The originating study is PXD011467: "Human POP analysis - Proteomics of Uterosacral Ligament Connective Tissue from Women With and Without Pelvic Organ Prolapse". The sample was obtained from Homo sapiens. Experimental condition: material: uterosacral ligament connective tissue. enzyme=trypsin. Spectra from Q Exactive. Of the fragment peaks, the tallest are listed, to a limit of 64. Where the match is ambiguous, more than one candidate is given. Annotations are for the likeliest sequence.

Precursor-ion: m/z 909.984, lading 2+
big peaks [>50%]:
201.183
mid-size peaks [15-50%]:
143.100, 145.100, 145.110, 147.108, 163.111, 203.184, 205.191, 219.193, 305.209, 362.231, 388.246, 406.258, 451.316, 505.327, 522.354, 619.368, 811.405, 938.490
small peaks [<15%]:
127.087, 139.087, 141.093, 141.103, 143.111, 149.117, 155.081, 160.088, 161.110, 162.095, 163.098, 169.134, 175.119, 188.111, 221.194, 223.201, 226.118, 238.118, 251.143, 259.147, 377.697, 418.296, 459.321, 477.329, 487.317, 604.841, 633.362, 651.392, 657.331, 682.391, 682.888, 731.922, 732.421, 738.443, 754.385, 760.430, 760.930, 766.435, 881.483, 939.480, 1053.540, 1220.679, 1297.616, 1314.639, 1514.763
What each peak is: 451.32 (y1 +K(itraq8)), 522.35 (y2 +A), 651.39 (y3 +E), 881.48 (y5 +TE), 1053.54 (y7 +GD), 1314.64 (y9 +NF), 406.26 (b1 +(itraq8)-T), 505.33 (b2 +V), 619.37 (b3 +N), 766.44 (b4 +F), 938.49 (b6 +GD), 1297.62 (b9 +TEE), 487.32 (b2-H2O), 477.33 (a2), 738.44 (a4), 305.21 (whole tag)
Best hit: (itraq8)-TVNFGDTEEAK(itraq8) (confident, 99%)
PTMs: an iTRAQ 8-plex tag on the N-terminus and an iTRAQ 8-plex tag on K11 | Theoretical neutral mass: 1817.9621 Da | Intensity explained: 25% | Organism: Homo sapiens | Termini: one end was not made by the enzyme | Order not fixed by the main ion series: G5-D6, T7-E8